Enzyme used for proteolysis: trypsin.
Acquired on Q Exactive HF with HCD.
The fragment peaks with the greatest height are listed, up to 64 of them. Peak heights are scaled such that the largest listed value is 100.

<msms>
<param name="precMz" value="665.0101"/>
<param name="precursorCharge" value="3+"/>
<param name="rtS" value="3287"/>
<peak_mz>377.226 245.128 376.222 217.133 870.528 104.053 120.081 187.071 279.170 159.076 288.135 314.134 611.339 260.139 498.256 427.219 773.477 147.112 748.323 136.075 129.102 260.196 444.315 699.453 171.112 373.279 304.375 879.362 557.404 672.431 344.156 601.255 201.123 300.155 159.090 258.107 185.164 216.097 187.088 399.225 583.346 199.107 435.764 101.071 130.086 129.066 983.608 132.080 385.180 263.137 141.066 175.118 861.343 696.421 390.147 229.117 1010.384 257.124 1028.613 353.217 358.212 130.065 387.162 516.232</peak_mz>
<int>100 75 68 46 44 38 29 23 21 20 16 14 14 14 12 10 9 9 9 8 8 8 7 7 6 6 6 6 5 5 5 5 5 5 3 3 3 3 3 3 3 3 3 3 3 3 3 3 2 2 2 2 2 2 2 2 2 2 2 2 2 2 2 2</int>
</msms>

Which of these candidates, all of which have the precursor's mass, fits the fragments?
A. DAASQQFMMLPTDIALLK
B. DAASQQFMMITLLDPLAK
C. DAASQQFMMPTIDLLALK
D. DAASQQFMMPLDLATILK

Best fit: A
Number of matched b and y ions: 15 for A, 9 for B, 11 for C and 10 for D.

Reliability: 0.99
Identified fragments: 147.112 y1, 260.196 y2, 373.279 y3, 444.315 y4, 557.404 y5, 672.431 y6, 773.477 y7, 870.528 y8, 435.764 y8(2+), 983.608 y9, 187.071 b2, 258.107 b3, 601.255 b6, 748.323 b7, 879.362 b8, 129.102 y1-H2O, 130.086 y1-NH3, 159.076 a2, 300.155 int DIA, 314.134 int PTD, 344.156 int SQQ, 427.219 int LPTD, 498.256 int PTDIA, 611.339 int PTDIAL, 101.071 imm(Q), 104.053 imm(M), 120.081 imm(F)